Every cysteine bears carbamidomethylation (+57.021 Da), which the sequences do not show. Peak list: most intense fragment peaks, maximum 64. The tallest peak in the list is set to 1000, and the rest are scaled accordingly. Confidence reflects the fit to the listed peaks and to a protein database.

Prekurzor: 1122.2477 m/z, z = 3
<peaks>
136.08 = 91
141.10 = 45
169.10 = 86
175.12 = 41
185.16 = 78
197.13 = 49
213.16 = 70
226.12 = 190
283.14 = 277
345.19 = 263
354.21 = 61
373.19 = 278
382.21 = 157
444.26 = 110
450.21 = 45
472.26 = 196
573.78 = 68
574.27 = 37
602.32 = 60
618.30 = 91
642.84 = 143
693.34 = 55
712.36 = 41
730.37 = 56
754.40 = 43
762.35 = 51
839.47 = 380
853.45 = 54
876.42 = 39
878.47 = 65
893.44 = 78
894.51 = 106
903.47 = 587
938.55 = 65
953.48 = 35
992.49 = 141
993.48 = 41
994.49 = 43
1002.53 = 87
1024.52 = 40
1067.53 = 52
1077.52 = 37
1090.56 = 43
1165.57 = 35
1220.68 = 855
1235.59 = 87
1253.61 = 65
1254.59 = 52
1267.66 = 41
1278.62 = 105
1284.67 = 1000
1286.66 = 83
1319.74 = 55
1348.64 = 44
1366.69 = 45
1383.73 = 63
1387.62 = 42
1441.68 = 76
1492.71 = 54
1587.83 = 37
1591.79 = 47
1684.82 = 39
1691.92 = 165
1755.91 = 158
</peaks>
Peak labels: 175.12: y1, 450.21: y4, 693.34: y7, 903.47: y9, 1002.53: y10, 1284.67: y13, 642.84: y13²⁺, 1383.73: y14, 1587.83: y16, 1755.91: y18, 878.47: y18²⁺, 213.16: b2, 602.32: b6, 730.37: b7, 893.44: b8, 994.49: b9, 1253.61: b12, 1366.69: b13, 839.47: y9-CH4SO, 938.55: y10-CH4SO, 1220.68: y13-CH4SO, 1267.66: y13-NH3, 1319.74: y14-CH4SO, 1691.92: y18-CH4SO, 712.36: b7-H2O, 876.42: b8-NH3, 1077.52: b10-H2O, 1235.59: b12-H2O, 1492.71: b15-H2O, 1591.79: b16-H2O, 185.16: a2, 141.10: int PA-CO, 169.10: int PA, 197.13: int VP, 226.12: int PAG, 283.14: int PGQ, 373.19: int PAGF, 382.21: int VPGQ, 472.26: int PAGFV, 136.08: immonium Y
Peptide: IVSSSQQYTTSALGSVPAGFVPGQVPLSGVAM(ox)GR 90%
Elemental formula: C147H238N40O48S | Calculated monoisotopic mass: 3363.7133 Da | Precursor error: +2.4 ppm | Share of listed intensity explained: 78% | Bonds covered: 16 of 33 | From protein: Uncharacterized protein (TGME49_244460, S8GPR1) | Location: 521-554 | Precursor neutral mass: 3363.721 Da | Order not shown by the fragments: I1-V2, S3-Q6, T10-A12, G14-V16, P17-A18, G19-F20, P22-Q24, P26-L27, S28-V30, A31-G33

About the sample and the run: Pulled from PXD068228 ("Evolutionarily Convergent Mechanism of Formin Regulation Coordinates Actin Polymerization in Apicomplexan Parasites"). Sample from Toxoplasma gondii ME49. Conditions of this sample: strain: ME49; extract: in-gel tryptic digest. Cleaved with trypsin. The measurements were made on Orbitrap Eclipse.